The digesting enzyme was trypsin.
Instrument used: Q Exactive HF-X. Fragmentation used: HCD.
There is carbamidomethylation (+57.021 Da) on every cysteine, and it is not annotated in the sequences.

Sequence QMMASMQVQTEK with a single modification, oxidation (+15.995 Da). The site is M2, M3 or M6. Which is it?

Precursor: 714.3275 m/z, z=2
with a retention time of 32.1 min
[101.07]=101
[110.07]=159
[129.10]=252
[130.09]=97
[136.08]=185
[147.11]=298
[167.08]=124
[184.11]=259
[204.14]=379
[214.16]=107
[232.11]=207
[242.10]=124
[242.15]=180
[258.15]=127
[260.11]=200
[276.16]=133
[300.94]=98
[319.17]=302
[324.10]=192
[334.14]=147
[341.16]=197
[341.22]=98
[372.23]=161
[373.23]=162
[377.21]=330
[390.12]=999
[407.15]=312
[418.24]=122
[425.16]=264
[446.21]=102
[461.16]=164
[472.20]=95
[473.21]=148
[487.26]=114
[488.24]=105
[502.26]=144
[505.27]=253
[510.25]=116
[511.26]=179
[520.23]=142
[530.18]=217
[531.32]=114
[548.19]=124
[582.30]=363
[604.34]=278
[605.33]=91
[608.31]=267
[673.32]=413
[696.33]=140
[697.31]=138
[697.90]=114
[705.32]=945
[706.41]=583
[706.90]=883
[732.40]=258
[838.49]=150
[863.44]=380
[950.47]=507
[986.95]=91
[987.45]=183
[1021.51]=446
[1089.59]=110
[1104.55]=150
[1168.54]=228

b2+ at 260.11 and y10+ at 1168.54 will fit M3 but will not fit M2. Placement on M3 fits y7+ at 863.44, y8+ at 950.47 and y9+ at 1021.51; placement on M6 does not. Answer: M3 (QMM(ox)ASMQVQTEK).

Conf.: 99%
Fragment ions: 101.07 = a1+, 129.10 = y1-H2O+, 130.09 = y1-NH3+, 147.11 = y1+, 232.11 = a2+, 242.10 = b2-H2O+, 258.15 = y2-H2O+, 260.11 = b2+, 276.16 = y2+, 377.21 = y3+, 390.12 = b3-NH3+, 407.15 = b3+, 446.21 = internal SMQV, 461.16 = b4-NH3+, 487.26 = y4-H2O+, 488.24 = y4-NH3+, 502.26 = y9-H2O++, 505.27 = y4+, 511.26 = y9++, 548.19 = b5-NH3+, 604.34 = y5+, 705.32 = parent-H2O++, 732.40 = y6+, 863.44 = y7+, 950.47 = y8+, 987.45 = b9-CH4SO+, 1021.51 = y9+, 1104.55 = y10-CH4SO+, 1168.54 = y10+